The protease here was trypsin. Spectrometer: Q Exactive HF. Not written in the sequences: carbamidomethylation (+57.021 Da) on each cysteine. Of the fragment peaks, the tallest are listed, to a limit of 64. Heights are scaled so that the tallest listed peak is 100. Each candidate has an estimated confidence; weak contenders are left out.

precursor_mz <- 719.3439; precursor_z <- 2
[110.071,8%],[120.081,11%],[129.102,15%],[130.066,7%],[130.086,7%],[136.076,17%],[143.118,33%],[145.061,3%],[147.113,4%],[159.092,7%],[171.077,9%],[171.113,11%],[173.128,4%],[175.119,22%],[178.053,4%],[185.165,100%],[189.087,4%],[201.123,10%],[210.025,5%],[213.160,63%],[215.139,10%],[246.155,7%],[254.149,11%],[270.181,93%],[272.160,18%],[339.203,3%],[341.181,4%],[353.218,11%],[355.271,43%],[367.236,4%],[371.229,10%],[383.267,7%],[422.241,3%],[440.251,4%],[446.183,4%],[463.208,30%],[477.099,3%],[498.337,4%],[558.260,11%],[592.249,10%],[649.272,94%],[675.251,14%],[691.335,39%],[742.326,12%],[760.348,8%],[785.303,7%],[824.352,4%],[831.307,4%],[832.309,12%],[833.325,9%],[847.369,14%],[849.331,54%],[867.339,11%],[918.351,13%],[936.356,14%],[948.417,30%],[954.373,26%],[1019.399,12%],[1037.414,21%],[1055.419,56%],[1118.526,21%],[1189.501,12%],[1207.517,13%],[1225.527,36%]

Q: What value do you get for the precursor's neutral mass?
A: 1436.673 Da, the result of (m/z minus 1.00728) times 2.

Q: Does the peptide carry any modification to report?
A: Yes, it has dioxidation on W7.

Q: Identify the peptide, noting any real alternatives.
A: LVGITSW(diox)GEGCAR - probable, 90%

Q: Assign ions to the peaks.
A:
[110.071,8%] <?>,[120.081,11%] <?>,[129.102,15%] <?>,[130.066,7%] <?>,[130.086,7%] <?>,[136.076,17%] <?>,[143.118,33%] <internal GI-CO>,[145.061,3%] <?>,[147.113,4%] <?>,[159.092,7%] <immonium W>,[171.077,9%] <internal TS-H2O>,[171.113,11%] <internal GI>,[173.128,4%] <?>,[175.119,22%] <y1>,[178.053,4%] <?>,[185.165,100%] <a2>,[189.087,4%] <internal TS>,[201.123,10%] <?>,[210.025,5%] <?>,[213.160,63%] <b2>,[215.139,10%] <internal IT>,[246.155,7%] <y2>,[254.149,11%] <internal GIT-H2O>,[270.181,93%] <b3>,[272.160,18%] <internal GIT>,[339.203,3%] <?>,[341.181,4%] <?>,[353.218,11%] <?>,[355.271,43%] <a4>,[367.236,4%] <?>,[371.229,10%] <internal VGIT>,[383.267,7%] <b4>,[422.241,3%] <?>,[440.251,4%] <?>,[446.183,4%] <y4-NH3>,[463.208,30%] <y4>,[477.099,3%] <?>,[498.337,4%] <?>,[558.260,11%] <?>,[592.249,10%] <y5>,[649.272,94%] <y6>,[675.251,14%] <?>,[691.335,39%] <?>,[742.326,12%] <?>,[760.348,8%] <?>,[785.303,7%] <?>,[824.352,4%] <?>,[831.307,4%] <?>,[832.309,12%] <?>,[833.325,9%] <?>,[847.369,14%] <?>,[849.331,54%] <y7-H2O>,[867.339,11%] <y7>,[918.351,13%] <?>,[936.356,14%] <y8-H2O>,[948.417,30%] <?>,[954.373,26%] <y8>,[1019.399,12%] <?>,[1037.414,21%] <y9-H2O>,[1055.419,56%] <y9>,[1118.526,21%] <?>,[1189.501,12%] <?>,[1207.517,13%] <y11-H2O>,[1225.527,36%] <y11>

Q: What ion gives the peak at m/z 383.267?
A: At m/z 383.267: b4, corresponding to the first 4 residues (LVGI), charge 1+.

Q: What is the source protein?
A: Plasma kallikrein (KLKB1, P03952), residues 592 to 604.

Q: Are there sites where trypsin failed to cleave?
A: No.